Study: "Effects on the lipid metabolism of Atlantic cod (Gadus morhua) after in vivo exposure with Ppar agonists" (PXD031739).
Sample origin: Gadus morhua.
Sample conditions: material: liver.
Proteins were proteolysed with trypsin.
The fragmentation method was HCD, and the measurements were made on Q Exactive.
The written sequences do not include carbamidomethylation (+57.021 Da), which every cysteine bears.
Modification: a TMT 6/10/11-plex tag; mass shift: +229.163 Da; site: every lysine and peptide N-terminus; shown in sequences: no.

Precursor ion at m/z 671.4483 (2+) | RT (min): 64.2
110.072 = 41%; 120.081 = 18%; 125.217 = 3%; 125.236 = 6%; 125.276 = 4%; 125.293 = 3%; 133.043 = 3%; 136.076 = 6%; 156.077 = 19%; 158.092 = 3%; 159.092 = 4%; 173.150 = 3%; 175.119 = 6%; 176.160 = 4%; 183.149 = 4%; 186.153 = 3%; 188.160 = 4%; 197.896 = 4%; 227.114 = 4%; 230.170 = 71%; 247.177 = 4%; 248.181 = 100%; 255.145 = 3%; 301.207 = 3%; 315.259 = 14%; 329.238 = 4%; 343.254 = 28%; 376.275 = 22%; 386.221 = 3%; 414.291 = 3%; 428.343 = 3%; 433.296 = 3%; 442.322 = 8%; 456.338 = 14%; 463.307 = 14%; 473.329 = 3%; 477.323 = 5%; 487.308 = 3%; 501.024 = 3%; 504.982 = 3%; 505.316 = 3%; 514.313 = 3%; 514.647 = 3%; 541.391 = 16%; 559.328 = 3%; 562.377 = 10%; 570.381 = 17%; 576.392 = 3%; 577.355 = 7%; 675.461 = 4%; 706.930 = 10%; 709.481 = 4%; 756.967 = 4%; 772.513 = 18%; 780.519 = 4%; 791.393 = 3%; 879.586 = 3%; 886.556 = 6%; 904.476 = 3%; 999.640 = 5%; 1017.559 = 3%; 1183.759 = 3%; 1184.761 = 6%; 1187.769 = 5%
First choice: LLNPIVSK
Chance of being right: 99%
Bonds covered: 7 of 7; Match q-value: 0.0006; Protein match: Nucleolar protein 10 (NOL10, A0A8C5A7J3); Residues: 529-536
Peak labels:
- 230.170: intact tag
- 343.254: b1
- 376.275: y1
- 772.513: y5
- 570.381: b3
- 463.307: y2
- 456.338: b2
- 315.259: a1
- 562.377: y3
- 886.556: y6
- 999.640: y7
- 780.519: b5
- 675.461: y4
- 879.586: b6
- 428.343: a2